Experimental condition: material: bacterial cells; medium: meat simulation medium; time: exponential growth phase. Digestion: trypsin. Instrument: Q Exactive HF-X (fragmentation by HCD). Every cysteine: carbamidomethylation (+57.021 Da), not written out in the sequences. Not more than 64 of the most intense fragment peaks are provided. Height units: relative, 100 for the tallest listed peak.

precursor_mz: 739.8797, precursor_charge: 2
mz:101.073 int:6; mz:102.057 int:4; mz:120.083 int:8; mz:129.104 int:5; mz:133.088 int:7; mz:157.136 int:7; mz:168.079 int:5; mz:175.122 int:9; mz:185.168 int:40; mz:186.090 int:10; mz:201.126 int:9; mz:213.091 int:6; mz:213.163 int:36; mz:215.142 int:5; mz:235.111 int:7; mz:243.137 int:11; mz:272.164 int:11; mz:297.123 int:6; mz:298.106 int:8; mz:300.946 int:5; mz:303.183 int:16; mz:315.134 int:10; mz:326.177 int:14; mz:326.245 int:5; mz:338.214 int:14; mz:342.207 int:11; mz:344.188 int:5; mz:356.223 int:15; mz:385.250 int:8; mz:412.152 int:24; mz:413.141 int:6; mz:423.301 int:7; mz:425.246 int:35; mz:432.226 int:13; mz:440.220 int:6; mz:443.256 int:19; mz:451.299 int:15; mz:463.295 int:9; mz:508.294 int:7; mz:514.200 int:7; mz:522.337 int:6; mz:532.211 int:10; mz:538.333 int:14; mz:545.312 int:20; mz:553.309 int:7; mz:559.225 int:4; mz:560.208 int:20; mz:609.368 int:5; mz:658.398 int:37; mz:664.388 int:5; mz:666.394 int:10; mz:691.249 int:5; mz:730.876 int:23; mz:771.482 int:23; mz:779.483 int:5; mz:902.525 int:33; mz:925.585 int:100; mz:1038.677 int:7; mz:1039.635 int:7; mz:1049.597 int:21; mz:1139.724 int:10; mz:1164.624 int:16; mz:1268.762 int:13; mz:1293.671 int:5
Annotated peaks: 175.122 -> y1, 303.183 -> y2, 432.226 -> y3, 545.312 -> y4, 658.398 -> y5, 771.482 -> y6, 902.525 -> y7, 1049.597 -> y8, 1164.624 -> y9, 1293.671 -> y10, 186.090 -> b2, 315.134 -> b3, 443.256 -> y7-NH3²⁺, 168.079 -> b2-H2O, 297.123 -> b3-H2O, 298.106 -> b3-NH3, 412.152 -> b4-H2O, 413.141 -> b4-NH3, 559.225 -> b5-H2O, 560.208 -> b5-NH3, 691.249 -> b6-NH3, 101.073 -> a1, 730.876 -> prec-H2O²⁺, 338.214 -> internal-LLE-H2O, 356.223 -> internal-LLE, 102.057 -> immonium E, 120.083 -> immonium F
Assignment: QGEN[+0.9840]FMILLEQR (near certain)
Mods: deamidation on N4; Molecular formula: C64H103N17O21S; Theoretical neutral mass: 1477.7235 Da; Precursor error: +14.4 ppm; Backbone bonds with an ion: 10 of 11; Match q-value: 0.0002; From protein: Small ribosomal subunit protein uS4 (rpsD, A0A1D2KMZ7); Taxon: Brochothrix thermosphacta; Measured neutral mass: 1477.745 Da